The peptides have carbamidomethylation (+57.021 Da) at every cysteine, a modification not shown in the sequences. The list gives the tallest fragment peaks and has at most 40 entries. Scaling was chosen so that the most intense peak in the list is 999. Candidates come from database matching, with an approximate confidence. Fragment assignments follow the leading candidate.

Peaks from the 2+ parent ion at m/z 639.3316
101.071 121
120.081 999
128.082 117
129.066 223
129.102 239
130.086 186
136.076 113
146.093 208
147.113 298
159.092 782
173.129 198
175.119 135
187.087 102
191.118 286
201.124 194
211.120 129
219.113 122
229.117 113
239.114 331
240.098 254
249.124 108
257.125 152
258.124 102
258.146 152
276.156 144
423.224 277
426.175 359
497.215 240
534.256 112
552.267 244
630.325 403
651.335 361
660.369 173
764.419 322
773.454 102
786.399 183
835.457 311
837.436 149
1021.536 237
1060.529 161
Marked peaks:
101.071: a1+
120.081: F immonium
129.102: y1-H2O+
130.086: y1-NH3+
147.113: y1+
159.092: W immonium
201.124: int. VE-CO
229.117: int. VE
239.114: b2-H2O+
240.098: b2-NH3+
257.125: b2+
258.124: int. WA
258.146: y2-H2O+
276.156: y2+
423.224: y3+
426.175: b3-NH3+
497.215: b4-NH3+
534.256: y4-H2O+
552.267: y4+
630.325: prec-H2O++
651.335: y5+
764.419: y6+
835.457: y7+
1021.536: y8+
Top candidate: QQWALVEFEK
Estimated probability: 0.99
Other candidates: -
Elemental formula: C60H88N14O17
Precursor error: +2.7 ppm
Share of listed intensity explained: 73%
Bonds covered: 8 of 9
Residues the ladder does not order: none

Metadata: Biological source: Homo sapiens. Recorded for this sample: method: Q Exactive, LC-MS/MS. Protease: trypsin. The fragmentation method was HCD.